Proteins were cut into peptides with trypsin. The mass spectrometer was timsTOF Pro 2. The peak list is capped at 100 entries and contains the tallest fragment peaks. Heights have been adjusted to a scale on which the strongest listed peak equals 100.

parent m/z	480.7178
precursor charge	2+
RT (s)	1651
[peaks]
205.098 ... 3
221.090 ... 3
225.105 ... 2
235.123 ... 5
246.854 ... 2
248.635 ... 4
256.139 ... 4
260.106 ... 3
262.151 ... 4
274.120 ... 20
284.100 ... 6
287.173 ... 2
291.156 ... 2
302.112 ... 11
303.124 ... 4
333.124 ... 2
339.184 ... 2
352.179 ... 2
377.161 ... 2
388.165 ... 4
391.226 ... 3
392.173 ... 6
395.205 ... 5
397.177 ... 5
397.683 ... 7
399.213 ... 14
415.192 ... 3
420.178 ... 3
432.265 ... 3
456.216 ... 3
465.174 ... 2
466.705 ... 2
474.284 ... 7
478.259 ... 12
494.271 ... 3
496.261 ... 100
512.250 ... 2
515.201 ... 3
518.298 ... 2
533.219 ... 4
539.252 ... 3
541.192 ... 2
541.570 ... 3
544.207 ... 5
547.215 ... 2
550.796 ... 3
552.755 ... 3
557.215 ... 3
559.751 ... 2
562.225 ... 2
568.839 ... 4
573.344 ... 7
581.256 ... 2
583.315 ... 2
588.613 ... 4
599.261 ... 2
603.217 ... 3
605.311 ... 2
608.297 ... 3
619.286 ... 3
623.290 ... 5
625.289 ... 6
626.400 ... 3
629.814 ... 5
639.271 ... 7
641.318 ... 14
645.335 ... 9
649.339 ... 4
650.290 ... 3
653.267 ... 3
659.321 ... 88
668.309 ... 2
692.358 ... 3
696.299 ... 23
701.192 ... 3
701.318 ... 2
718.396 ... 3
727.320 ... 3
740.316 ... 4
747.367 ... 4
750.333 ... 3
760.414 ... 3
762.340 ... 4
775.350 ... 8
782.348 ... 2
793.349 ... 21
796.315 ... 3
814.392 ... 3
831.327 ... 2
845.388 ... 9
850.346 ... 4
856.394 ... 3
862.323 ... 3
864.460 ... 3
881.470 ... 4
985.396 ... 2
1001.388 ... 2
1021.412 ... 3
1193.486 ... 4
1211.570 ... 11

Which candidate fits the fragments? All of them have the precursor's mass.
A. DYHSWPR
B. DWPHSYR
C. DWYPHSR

C

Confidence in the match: 95%
Interpreted peaks: {"y4+": 496.261, "y5+": 659.321, "a2+": 274.120, "y3+": 399.213, "y5-H2O+": 641.318, "y4-H2O+": 478.259, "b2+": 302.112, "b2-H2O+": 284.100, "y2+": 262.151, "y4++": 248.635, "b3+": 465.174, "b4+": 562.225}